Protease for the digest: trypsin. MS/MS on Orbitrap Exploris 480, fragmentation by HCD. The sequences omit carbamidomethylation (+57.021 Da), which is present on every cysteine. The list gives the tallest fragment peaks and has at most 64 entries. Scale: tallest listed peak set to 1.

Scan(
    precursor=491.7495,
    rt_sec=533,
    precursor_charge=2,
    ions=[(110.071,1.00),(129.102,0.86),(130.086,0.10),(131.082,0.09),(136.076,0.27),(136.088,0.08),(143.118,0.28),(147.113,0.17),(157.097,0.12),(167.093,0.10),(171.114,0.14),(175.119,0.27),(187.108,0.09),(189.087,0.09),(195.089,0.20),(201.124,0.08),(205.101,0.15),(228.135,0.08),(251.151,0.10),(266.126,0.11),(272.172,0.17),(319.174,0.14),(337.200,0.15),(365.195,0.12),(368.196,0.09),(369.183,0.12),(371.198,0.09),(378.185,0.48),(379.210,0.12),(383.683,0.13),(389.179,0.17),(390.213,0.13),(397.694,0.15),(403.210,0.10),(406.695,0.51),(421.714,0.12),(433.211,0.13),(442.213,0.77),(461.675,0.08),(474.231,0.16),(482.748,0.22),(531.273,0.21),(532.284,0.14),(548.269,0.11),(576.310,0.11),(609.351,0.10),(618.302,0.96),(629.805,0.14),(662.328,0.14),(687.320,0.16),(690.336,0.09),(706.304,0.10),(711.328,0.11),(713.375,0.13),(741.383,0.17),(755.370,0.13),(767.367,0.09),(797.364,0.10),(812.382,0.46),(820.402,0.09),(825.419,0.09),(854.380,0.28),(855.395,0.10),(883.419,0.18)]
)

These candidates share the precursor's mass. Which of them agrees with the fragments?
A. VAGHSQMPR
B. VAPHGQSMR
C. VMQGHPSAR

A
Count of matched b and y ions: 15 for A, 6 for B and 3 for C.

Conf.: 99%
Fragment annotation: 110.071: immonium H | 618.302: y5 | 442.213: y8^2+ | 406.695: y7^2+ | 378.185: y6^2+ | 812.382: y7 | 143.118: a2 | 175.119: y1 | 482.748: parent-18^2+ | 531.273: y4 | 195.089: int. GH | 883.419: y8 | 272.172: y2 | 397.694: y7-18^2+ | 337.200: a4 | 171.114: b2 | 755.370: y6 | 433.211: y8-18^2+ | 369.183: y6-18^2+ | 365.195: b4 | 711.328: b7 | 266.126: int. AGH | 403.210: y3 | 167.093: int. GH-28 | 228.135: b3